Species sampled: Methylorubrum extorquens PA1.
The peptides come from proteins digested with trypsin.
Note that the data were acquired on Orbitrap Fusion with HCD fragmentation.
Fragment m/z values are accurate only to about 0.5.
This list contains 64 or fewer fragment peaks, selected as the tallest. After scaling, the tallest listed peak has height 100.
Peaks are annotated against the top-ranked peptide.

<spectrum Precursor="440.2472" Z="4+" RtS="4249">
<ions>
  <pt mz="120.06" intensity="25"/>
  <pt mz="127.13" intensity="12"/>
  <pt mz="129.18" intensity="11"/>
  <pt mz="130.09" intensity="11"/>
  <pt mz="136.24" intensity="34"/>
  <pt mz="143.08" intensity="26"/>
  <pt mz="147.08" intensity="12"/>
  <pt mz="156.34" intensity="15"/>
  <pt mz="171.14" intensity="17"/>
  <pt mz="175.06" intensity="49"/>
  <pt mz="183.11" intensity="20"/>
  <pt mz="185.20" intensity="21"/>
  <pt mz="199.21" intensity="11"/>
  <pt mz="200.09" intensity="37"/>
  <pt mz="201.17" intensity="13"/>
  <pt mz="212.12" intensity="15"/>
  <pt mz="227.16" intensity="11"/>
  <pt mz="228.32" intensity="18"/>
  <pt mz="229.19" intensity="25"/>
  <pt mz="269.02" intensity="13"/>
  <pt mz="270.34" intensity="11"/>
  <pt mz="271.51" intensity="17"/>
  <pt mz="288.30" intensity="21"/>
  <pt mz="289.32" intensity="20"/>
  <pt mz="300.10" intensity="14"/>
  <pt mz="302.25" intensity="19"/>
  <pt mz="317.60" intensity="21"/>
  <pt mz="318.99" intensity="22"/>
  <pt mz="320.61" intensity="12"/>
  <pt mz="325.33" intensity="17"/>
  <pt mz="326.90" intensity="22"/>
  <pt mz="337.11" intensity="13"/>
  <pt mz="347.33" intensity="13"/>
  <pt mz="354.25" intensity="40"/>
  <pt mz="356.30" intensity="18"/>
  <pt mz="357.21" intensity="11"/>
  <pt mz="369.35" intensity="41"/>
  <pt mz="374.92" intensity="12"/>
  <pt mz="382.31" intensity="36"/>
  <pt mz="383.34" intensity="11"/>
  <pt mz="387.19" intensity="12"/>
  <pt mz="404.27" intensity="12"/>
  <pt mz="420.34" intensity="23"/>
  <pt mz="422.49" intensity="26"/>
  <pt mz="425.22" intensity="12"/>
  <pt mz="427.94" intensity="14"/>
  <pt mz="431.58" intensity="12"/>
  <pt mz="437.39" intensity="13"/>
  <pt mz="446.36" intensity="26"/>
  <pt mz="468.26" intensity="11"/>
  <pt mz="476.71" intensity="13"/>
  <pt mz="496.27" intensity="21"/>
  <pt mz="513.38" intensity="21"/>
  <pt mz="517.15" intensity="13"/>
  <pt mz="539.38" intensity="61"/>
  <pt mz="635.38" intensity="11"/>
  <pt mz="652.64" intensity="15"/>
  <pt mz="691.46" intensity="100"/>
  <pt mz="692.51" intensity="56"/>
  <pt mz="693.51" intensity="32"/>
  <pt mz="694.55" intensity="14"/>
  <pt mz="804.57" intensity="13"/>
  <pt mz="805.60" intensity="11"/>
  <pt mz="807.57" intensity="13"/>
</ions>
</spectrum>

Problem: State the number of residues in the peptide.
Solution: Number of residues: 17.

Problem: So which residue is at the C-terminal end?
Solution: Arginine, R.

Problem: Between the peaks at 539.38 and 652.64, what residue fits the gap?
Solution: They sit 113.26 apart, and that matches leucine or isoleucine (L/I) (residue mass 113.08).

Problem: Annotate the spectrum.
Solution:
y1: 175.06
b4 2+: 227.16
b2: 229.19
a3: 288.30
y3: 369.35
b8 2+: 404.27
y5: 539.38
y6: 652.64
b8: 807.57

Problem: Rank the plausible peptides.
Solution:
* VESHAVALLDALGIGHR [secure]

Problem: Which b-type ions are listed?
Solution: b2, b4 and b8.

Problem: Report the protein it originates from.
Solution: Phosphoglycolate phosphatase (TK0001_3577, A0A2N9AS69), residues 126 to 142; number of other genes with the same peptide: 1.

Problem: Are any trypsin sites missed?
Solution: None.